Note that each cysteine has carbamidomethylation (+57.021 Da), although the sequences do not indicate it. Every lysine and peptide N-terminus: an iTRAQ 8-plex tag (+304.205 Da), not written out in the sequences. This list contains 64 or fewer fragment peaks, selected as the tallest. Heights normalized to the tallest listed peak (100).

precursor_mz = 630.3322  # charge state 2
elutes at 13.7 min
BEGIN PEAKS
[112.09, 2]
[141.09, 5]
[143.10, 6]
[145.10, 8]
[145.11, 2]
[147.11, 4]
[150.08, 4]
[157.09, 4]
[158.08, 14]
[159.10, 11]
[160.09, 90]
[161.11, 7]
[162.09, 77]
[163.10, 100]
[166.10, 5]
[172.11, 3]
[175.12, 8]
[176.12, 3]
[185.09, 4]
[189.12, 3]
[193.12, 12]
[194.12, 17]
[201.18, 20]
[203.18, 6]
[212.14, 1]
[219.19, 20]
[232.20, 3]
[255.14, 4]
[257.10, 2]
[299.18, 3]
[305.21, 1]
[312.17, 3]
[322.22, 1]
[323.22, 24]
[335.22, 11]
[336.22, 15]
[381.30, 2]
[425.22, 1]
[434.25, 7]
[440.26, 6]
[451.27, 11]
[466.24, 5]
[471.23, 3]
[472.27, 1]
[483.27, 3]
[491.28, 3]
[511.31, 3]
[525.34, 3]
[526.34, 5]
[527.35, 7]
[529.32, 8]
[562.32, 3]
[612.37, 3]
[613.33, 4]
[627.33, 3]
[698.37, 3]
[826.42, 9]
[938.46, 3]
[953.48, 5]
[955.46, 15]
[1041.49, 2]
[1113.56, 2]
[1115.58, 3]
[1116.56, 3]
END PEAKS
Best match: EGAAGSPGGPR
Estimated confidence: highly likely
Modifications: only the fixed ones; Theoretical neutral mass: 1258.6573 Da; Share of listed intensity explained: 9%; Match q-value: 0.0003; Organism: Homo sapiens; Order taken from the database: G5-S6, P7-P10
Peak assignments: R-NH3 immonium (112.09) | y1 (175.12) | y2-NH3 (255.14) | whole tag (305.21) | y3-NH3 (312.17) | b1 (434.25) | y5-NH3 (466.24) | y5 (483.27) | b2 (491.28) | b3 (562.32) | y7 (627.33) | y8 (698.37) | y10 (826.42)

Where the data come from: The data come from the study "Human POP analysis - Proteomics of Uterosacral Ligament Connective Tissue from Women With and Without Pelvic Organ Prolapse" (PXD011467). Sample origin: Homo sapiens. The digestion used trypsin. What were the spectra measured on? Q Exactive.